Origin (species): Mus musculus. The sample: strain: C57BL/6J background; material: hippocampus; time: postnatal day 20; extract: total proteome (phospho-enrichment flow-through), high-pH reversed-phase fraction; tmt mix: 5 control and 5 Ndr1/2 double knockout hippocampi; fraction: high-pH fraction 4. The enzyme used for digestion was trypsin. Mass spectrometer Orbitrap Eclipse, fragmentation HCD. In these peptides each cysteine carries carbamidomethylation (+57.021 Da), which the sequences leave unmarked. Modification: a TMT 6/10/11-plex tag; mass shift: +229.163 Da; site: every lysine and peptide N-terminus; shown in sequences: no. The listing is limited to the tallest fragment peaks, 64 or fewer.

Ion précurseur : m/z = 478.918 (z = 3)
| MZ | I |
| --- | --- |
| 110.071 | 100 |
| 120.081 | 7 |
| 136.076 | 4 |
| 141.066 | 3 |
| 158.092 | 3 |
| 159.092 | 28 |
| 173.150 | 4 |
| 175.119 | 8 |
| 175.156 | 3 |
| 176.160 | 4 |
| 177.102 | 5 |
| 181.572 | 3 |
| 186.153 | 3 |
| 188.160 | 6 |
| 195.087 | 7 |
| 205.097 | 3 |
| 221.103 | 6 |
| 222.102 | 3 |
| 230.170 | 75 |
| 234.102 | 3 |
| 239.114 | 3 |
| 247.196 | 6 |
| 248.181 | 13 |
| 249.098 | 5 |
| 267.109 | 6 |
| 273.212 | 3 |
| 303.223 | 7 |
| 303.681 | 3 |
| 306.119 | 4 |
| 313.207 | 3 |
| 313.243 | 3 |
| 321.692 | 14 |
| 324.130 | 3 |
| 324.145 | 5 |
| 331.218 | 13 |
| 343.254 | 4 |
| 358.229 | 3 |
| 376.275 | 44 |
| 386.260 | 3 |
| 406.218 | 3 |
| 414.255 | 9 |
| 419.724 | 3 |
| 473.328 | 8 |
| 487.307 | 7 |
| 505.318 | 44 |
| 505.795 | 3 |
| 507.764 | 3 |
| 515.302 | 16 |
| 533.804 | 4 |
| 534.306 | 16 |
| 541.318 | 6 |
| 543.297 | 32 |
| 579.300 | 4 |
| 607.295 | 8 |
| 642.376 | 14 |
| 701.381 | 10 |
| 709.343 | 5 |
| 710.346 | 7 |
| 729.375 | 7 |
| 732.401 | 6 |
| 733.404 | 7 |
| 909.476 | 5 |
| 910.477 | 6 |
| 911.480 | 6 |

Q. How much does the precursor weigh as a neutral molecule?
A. 1433.732 Da, i.e. (m/z − 1.00728) × 3.

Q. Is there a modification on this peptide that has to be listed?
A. The answer is yes: oxidation on M2.

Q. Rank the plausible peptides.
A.
1. TM[+15.9949]EWHEK	95%

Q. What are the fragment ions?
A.
110.071  immonium H
159.092  immonium W
230.170  cleaved tag
239.114  int(HE-CO)
249.098  int(HE-H2O)
267.109  int(HE)
303.223  a1
321.692  y3(2+)
324.145  int(WH)
331.218  b1
376.275  y1
406.218  y4-NH3(2+)
414.255  b2-CH4SO
487.307  y2-H2O
505.318  y2
543.297  b3-CH4SO
579.300  a3
607.295  b3
642.376  y3
729.375  b4-CH4SO

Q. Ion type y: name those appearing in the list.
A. y1, y2 and y3.

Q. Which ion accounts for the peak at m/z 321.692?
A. m/z 321.692 is due to y3(2+), that is, the last 3 residues (HEK), charge 2+.

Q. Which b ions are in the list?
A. b1 and b3.